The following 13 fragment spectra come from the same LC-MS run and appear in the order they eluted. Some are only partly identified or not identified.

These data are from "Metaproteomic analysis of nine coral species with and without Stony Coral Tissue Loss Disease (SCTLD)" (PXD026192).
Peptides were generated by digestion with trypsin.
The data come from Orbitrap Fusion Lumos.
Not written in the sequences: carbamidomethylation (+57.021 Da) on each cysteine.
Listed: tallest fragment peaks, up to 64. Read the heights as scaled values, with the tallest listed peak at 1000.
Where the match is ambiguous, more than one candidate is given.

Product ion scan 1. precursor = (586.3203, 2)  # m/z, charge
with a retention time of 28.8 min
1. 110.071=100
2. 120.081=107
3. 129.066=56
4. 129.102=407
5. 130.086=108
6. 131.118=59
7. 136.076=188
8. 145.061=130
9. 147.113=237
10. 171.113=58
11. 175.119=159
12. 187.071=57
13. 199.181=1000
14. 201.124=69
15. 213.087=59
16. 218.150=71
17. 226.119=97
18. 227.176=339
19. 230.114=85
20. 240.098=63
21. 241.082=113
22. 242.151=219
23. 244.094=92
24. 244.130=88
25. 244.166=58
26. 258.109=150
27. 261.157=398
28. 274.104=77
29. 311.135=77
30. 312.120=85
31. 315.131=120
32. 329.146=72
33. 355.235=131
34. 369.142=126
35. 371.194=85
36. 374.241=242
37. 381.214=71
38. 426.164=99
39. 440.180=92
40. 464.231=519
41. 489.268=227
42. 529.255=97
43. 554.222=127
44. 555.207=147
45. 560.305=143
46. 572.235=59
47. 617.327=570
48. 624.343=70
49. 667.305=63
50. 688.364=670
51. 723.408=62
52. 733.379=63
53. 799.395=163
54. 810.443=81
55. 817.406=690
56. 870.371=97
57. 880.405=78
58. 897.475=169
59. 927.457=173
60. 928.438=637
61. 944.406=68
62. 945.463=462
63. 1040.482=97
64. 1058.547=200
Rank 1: ILQEAGADINK - 99%
Modifications: none; Bonds covered: 10 of 10; Neutral mass: 1170.626 Da
Labelled peaks: y1 at 147.113, y2 at 261.157, y3 at 374.241, y4 at 489.268, y5 at 560.305, y6 at 617.327, y7 at 688.364, y8 at 817.406, y9 at 945.463, y10 at 1058.547, b2 at 227.176, b3 at 355.235, y1-H2O at 129.102, y1-NH3 at 130.086, y2-NH3 at 244.130, y8-H2O at 799.395, y9-H2O at 927.457, y9-NH3 at 928.438, y9-H2O++ at 464.231, a2 at 199.181, AG internal at 129.066, AD internal at 187.071, QE-CO internal at 230.114, QE-H2O internal at 240.098, LQ internal at 242.151, GAD internal at 244.094, QE internal at 258.109, QEA-H2O internal at 311.135, AGAD internal at 315.131, QEA internal at 329.146, LQE internal at 371.194

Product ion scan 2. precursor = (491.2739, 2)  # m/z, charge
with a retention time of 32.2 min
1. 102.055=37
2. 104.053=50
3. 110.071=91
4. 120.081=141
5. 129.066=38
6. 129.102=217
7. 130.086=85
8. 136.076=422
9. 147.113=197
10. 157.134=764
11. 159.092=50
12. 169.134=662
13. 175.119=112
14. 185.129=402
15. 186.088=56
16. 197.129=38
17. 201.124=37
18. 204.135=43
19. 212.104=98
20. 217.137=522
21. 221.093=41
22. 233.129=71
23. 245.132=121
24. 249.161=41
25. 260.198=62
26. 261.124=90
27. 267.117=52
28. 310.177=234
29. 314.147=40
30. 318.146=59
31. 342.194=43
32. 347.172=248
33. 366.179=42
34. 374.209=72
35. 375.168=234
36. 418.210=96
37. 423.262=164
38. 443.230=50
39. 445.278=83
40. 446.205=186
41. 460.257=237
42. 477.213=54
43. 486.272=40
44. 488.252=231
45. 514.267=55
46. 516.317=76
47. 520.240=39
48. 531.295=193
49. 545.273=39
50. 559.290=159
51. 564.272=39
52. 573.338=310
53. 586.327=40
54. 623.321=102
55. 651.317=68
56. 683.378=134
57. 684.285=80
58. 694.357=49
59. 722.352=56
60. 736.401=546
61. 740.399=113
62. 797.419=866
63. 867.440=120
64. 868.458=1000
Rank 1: IAGGPYIYK - 99%
Modifications: none; Bonds covered: 8 of 8; Neutral mass: 980.533 Da
Labelled peaks: y1 at 147.113, y2 at 310.177, y3 at 423.262, y4 at 586.327, y5 at 683.378, y5++ at 342.194, y6 at 740.399, y7 at 797.419, y8 at 868.458, b2 at 185.129, b6 at 559.290, y1-H2O at 129.102, y1-NH3 at 130.086, a2 at 157.134, a6 at 531.295, AG internal at 129.066, AGG internal at 186.088, GGP internal at 212.104, PY-CO internal at 233.129, PY internal at 261.124, GPY internal at 318.146, PYI internal at 374.209, GGPY internal at 375.168, imm Y at 136.076

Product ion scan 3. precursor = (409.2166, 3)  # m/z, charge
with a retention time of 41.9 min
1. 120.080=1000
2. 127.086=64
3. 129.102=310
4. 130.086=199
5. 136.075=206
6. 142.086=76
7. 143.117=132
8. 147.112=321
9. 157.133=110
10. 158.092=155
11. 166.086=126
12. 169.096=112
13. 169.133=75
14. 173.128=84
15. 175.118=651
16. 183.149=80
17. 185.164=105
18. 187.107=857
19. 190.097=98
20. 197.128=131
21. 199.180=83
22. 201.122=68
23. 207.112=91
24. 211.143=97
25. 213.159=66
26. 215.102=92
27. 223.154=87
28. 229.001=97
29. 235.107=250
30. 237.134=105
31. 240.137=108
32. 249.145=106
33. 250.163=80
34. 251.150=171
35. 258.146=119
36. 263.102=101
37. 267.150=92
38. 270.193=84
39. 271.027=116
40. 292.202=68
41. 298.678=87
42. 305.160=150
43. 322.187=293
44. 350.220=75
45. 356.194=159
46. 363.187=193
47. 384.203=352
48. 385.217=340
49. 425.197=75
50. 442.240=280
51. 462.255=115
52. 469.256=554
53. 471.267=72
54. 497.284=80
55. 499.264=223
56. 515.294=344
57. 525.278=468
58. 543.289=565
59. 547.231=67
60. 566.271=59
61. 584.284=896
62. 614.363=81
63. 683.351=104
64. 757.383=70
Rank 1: RLDGSIDFFR - 98%
Modifications: none; Bonds covered: 7 of 9; Neutral mass: 1224.628 Da
Labelled peaks: y1 at 175.118, y2 at 322.187, y3 at 469.256, y4 at 584.284, b2 at 270.193, b3 at 385.217, b4 at 442.240, b7 at 757.383, y1-NH3 at 158.092, y2-NH3 at 305.160, y4-H2O at 566.271, b2-NH3++ at 127.086, GSI internal at 258.146, imm F at 120.080

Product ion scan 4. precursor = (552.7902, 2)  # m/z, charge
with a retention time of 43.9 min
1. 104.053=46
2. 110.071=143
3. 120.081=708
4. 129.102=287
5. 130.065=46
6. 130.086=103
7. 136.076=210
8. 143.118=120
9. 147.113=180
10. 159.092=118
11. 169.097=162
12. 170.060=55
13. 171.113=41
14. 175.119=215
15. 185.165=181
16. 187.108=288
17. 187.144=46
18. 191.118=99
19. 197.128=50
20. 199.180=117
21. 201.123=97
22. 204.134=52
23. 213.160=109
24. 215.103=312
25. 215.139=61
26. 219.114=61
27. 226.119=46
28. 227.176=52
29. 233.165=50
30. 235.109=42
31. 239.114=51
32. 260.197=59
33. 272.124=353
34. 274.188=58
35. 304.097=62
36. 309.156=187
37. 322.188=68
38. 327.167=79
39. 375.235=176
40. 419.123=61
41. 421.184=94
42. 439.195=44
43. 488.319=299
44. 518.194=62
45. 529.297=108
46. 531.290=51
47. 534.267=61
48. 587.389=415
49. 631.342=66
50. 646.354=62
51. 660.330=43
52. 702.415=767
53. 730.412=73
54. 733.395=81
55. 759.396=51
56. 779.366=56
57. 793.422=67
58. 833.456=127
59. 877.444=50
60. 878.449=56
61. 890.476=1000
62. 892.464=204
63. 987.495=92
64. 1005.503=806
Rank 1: VDGMDVLTVR - 99%
Modifications: none; Bonds covered: 9 of 9; Neutral mass: 1103.566 Da
Labelled peaks: y1 at 175.119, y2 at 274.188, y3 at 375.235, y4 at 488.319, y5 at 587.389, y6 at 702.415, y7 at 833.456, y8 at 890.476, y9 at 1005.503, b2 at 215.103, b3 at 272.124, b5 at 518.194, y9-H2O at 987.495, a2 at 187.108, VL-CO internal at 185.165, LT-CO internal at 187.144, LT-H2O internal at 197.128, TV internal at 201.123, VL internal at 213.160, LT internal at 215.139, DGM internal at 304.097, DGMD internal at 419.123, imm M at 104.053

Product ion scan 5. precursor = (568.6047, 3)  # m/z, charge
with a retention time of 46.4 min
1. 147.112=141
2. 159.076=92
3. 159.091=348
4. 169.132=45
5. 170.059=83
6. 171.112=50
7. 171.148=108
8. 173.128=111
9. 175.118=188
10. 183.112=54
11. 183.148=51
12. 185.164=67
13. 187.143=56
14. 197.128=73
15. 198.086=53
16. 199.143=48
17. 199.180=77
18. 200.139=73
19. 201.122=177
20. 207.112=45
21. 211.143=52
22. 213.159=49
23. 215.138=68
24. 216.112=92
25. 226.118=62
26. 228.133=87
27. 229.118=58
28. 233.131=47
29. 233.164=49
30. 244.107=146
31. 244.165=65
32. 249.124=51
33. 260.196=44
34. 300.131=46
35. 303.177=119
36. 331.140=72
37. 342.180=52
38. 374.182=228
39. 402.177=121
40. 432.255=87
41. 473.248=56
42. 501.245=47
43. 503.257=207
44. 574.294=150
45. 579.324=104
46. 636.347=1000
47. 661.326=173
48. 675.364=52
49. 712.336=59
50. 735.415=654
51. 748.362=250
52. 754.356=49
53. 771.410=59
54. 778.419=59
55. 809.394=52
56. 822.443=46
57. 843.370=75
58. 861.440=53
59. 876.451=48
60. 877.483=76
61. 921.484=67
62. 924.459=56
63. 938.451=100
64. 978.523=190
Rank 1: INNAWEDLSSAAEQR - 99%
Modifications: none; Bonds covered: 9 of 14; Neutral mass: 1702.792 Da
Labelled peaks: y1 at 175.118, y2 at 303.177, y4 at 503.257, y5 at 574.294, y6 at 661.326, y7 at 748.362, y8 at 861.440, b2 at 228.133, b3 at 342.180, b7 at 843.370, b8-H2O at 938.451, a2 at 200.139, NNA internal at 300.131, imm W at 159.091

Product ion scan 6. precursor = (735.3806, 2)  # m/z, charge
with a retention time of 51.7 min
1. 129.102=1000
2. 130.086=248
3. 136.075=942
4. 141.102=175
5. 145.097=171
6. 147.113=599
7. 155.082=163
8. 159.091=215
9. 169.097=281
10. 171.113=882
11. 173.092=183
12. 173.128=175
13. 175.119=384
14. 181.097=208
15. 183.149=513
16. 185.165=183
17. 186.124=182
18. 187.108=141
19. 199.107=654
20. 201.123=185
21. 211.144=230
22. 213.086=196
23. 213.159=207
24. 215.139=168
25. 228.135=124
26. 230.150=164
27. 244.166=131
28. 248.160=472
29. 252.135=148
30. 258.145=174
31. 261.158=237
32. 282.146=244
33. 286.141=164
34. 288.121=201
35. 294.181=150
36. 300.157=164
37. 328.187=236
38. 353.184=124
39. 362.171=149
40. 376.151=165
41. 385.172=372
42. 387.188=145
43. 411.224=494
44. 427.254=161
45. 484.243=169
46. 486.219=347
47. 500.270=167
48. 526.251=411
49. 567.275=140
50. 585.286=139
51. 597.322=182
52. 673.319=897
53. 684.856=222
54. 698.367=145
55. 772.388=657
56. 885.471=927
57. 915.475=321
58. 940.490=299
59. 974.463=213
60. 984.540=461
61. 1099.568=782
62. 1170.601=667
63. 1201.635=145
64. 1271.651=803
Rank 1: TPTADVLVFDYTK - 99%
Modifications: none; Bonds covered: 12 of 12; Neutral mass: 1468.747 Da
Labelled peaks: y1 at 147.113, y2 at 248.160, y3 at 411.224, y4 at 526.251, y5 at 673.319, y6 at 772.388, y7 at 885.471, y8 at 984.540, y9 at 1099.568, y10 at 1170.601, y11 at 1271.651, y12++ at 684.856, b2 at 199.107, b3 at 300.157, b5 at 486.219, b6 at 585.286, b7 at 698.367, y1-H2O at 129.102, y1-NH3 at 130.086, y2-H2O at 230.150, b2-H2O at 181.097, b3-H2O at 282.146, b4-H2O at 353.184, b6-H2O at 567.275, a2 at 171.113, TA-CO internal at 145.097, TA-H2O internal at 155.082, TA internal at 173.092, VL-CO internal at 185.165, VL internal at 213.159, ADV internal at 286.141, TAD internal at 288.121, DVL internal at 328.187, VFD internal at 362.171, PTAD internal at 385.172, TADV internal at 387.188, DVLV internal at 427.254, PTADV internal at 484.243, PTADVL internal at 597.322, imm Y at 136.075

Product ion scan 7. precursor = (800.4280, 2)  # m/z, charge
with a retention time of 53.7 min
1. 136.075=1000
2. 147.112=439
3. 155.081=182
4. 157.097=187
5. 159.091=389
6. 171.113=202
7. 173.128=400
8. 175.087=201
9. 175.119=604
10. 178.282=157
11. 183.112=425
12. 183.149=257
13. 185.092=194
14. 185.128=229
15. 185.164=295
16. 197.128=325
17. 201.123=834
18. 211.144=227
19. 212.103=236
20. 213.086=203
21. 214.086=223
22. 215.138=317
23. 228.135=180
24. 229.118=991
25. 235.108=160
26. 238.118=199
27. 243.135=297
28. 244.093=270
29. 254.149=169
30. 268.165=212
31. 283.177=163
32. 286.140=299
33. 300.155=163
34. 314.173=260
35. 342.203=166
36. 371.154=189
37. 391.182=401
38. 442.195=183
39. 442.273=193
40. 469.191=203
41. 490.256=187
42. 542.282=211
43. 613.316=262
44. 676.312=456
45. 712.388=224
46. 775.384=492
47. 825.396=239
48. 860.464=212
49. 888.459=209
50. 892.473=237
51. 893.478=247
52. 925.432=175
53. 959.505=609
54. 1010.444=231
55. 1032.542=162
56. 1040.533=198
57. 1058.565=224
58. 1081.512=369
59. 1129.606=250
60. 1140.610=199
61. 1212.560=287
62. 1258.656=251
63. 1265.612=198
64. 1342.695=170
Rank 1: VEIEAVAIVGEVKDE - 99%
Modifications: none; Bonds covered: 10 of 14; Neutral mass: 1598.841 Da
Labelled peaks: y3 at 391.182, y4 at 490.256, y6 at 676.312, y7 at 775.384, y8 at 888.459, y9 at 959.505, y10 at 1058.565, y11 at 1129.606, y12 at 1258.656, b2 at 229.118, b3 at 342.203, b5 at 542.282, b7 at 712.388, a2 at 201.123, VGE internal at 286.140, EAV internal at 300.155, IEA internal at 314.173

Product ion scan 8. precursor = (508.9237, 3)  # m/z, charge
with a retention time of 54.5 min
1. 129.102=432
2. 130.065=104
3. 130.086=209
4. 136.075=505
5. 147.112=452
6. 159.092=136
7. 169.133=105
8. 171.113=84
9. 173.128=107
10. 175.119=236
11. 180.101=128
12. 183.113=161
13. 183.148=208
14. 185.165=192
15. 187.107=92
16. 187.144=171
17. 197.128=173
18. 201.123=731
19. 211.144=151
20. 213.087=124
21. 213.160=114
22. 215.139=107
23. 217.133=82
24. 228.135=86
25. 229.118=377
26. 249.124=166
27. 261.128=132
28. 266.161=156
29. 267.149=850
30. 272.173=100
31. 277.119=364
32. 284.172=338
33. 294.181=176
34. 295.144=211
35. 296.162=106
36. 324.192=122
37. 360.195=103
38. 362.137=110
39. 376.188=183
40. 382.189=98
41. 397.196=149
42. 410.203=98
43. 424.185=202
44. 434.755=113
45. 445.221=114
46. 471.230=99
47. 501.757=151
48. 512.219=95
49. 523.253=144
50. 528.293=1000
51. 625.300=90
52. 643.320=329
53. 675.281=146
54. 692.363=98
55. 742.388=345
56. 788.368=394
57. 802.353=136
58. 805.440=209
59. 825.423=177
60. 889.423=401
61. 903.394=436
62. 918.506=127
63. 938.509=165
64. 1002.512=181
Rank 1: FFEVIM(ox)VDPFHK - 99%
Modifications: oxidation on M6; Bonds covered: 9 of 11; Neutral mass: 1523.749 Da
Labelled peaks: y1 at 147.112, y2 at 284.172, y4 at 528.293, y5 at 643.320, y6 at 742.388, y7 at 889.423, y8 at 1002.512, y8++ at 501.757, b2 at 295.144, b3 at 424.185, b4 at 523.253, y1-H2O at 129.102, y1-NH3 at 130.086, y2-H2O at 266.161, y7-CH4SO at 825.423, y8-CH4SO at 938.509, a2 at 267.149, VIM(ox) internal at 360.195, M(ox)VD internal at 362.137, FEV internal at 376.188, PFH internal at 382.189

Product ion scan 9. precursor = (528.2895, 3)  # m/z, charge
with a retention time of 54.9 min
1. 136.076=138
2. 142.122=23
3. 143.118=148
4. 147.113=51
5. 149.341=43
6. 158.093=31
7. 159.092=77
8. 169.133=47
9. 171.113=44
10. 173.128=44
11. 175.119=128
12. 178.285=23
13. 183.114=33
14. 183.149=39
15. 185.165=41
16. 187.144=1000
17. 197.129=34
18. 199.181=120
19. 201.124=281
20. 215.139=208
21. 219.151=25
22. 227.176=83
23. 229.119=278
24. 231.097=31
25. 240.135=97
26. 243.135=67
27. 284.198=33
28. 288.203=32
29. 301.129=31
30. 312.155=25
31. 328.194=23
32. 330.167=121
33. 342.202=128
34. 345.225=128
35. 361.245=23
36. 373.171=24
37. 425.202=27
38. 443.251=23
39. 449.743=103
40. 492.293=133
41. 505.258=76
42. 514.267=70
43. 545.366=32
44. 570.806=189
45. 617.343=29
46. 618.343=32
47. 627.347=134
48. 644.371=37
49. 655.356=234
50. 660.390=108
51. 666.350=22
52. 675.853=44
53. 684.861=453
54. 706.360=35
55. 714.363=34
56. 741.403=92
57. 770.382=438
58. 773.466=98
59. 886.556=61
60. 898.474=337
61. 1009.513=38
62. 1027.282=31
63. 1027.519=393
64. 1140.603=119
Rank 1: TLDLLEKDYFGLR - 99%
Modifications: none; Bonds covered: 12 of 12; Neutral mass: 1581.847 Da
Labelled peaks: y1 at 175.119, y2 at 288.203, y3 at 345.225, y4 at 492.293, y5 at 655.356, y6 at 770.382, y7 at 898.474, y7++ at 449.743, y8 at 1027.519, y8++ at 514.267, y9 at 1140.603, y9++ at 570.806, y10++ at 627.347, y11++ at 684.861, y12++ at 741.403, b2 at 215.139, b3 at 330.167, b4 at 443.251, y1-NH3 at 158.093, y3-NH3 at 328.194, y8-H2O at 1009.513, y8-H2O++ at 505.258, y10-H2O++ at 618.343, y11-H2O++ at 675.853, b2-H2O at 197.129, b3-H2O at 312.155, a2 at 187.144, GL-CO internal at 143.118, GL internal at 171.113, LL-CO internal at 199.181, LD-CO internal at 201.124, LL internal at 227.176, LD internal at 229.119, LE internal at 243.135, LDL internal at 342.202, EKD internal at 373.171, imm Y at 136.076

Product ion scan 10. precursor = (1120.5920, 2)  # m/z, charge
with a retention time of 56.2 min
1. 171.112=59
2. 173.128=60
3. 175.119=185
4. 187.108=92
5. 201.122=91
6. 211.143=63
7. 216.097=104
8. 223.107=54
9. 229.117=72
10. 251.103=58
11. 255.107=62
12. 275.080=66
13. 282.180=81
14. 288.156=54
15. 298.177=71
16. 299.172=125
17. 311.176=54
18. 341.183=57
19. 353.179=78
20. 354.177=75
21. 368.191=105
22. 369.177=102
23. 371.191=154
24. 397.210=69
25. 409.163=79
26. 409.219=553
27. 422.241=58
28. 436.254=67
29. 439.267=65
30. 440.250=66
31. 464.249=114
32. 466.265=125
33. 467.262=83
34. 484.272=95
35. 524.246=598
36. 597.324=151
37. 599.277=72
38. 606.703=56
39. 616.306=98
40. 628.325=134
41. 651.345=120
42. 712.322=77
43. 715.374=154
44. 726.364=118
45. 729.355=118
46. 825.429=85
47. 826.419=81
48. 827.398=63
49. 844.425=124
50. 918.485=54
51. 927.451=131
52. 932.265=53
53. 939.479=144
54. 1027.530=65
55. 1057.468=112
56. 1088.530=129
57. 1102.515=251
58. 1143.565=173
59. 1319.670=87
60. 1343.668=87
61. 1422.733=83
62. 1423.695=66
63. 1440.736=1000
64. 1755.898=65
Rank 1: LGQSVTTIPTVGFNVETVSYK - 99%
Modifications: none; Bonds covered: 11 of 20; Neutral mass: 2239.169 Da
Labelled peaks: y3 at 397.210, y5 at 597.324, y6 at 726.364, y7 at 825.429, y8 at 939.479, y10 at 1143.565, y12 at 1343.668, y13 at 1440.736, y16 at 1755.898, b2 at 171.112, b3 at 299.172, y13-H2O at 1422.733, y13-NH3 at 1423.695, b4-H2O at 368.191, b4-NH3 at 369.177, b5-H2O at 467.262, SVT internal at 288.156, PTV internal at 298.177, PTVGFN internal at 616.306

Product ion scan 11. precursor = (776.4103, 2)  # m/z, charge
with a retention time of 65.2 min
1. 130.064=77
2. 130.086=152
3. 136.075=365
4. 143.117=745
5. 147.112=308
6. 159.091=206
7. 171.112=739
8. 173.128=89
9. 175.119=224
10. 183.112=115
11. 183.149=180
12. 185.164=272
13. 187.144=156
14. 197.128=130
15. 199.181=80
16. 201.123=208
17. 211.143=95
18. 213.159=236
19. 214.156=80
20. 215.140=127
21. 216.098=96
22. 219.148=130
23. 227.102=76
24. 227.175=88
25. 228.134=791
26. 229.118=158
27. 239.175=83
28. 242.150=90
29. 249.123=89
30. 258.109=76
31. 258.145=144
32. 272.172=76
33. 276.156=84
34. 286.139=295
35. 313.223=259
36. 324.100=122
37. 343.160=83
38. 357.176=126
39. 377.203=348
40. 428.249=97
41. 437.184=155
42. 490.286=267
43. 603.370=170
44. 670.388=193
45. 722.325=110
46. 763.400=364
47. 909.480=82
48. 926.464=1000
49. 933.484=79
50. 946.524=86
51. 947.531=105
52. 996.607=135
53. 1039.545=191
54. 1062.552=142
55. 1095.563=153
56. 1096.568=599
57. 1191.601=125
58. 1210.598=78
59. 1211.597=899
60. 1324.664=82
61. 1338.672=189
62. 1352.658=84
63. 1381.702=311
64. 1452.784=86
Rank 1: VAGLDGLYCLLTEK - 99%
Modifications: only the fixed ones; Bonds covered: 12 of 13; Neutral mass: 1550.806 Da
Labelled peaks: y1 at 147.112, y2 at 276.156, y3 at 377.203, y4 at 490.286, y5 at 603.370, y6 at 763.400, y7 at 926.464, y8 at 1039.545, y9 at 1096.568, y10 at 1211.597, y12 at 1381.702, b2 at 171.112, b3 at 228.134, y1-NH3 at 130.086, y2-H2O at 258.145, a2 at 143.117, LT-CO internal at 187.144, LT-H2O internal at 197.128, LL-CO internal at 199.181, LD-CO internal at 201.123, LT internal at 215.140, LL internal at 227.175, LD internal at 229.118, AGL internal at 242.150, GLD internal at 286.139, YC internal at 324.100, GLDG internal at 343.160, AGLD internal at 357.176, LYC internal at 437.184, imm Y at 136.075

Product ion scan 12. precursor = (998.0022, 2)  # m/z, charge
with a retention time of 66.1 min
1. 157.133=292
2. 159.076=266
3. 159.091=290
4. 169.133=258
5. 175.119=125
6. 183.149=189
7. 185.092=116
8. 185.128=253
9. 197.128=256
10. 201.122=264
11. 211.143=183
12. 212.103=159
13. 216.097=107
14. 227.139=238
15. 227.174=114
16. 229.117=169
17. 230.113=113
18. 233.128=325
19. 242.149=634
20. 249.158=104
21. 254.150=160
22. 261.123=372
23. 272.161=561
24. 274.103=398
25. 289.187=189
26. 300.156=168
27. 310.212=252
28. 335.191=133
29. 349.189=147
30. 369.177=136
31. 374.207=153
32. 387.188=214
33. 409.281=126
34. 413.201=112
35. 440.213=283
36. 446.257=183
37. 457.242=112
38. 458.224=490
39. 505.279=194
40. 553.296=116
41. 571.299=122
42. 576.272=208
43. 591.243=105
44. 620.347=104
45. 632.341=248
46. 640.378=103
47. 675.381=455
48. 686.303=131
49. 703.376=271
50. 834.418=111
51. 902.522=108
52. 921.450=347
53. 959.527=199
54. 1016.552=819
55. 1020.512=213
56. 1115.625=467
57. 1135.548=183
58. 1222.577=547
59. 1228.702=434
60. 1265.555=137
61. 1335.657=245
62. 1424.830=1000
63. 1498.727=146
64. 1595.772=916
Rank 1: unidentified
Neutral mass: 1993.990 Da

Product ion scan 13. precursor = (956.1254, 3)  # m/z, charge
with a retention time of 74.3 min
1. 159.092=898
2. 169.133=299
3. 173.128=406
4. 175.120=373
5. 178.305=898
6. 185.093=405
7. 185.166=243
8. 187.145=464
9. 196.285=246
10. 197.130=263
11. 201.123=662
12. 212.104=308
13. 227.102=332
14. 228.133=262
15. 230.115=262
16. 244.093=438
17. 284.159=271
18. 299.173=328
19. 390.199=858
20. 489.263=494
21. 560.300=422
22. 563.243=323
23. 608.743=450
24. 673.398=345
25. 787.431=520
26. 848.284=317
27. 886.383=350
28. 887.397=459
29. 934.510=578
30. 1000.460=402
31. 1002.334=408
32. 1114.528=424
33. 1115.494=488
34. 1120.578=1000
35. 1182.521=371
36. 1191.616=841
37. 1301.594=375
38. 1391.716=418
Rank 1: MQDQDDDATLTQLSLAWFNLAVGGEK - 90%
Modifications: none; Bonds covered: 10 of 25; Neutral mass: 2865.354 Da
Labelled peaks: y4 at 390.199, y5 at 489.263, y6 at 560.300, y7 at 673.398, y8 at 787.431, y9 at 934.510, y10 at 1120.578, y11 at 1191.616, y13 at 1391.716, b7 at 848.284, b9-H2O at 1002.334, LS-CO internal at 173.128, LS internal at 201.123, TQ-H2O internal at 212.104, NL internal at 228.133, TQ internal at 230.115, QD internal at 244.093, NLA internal at 299.173, imm W at 159.092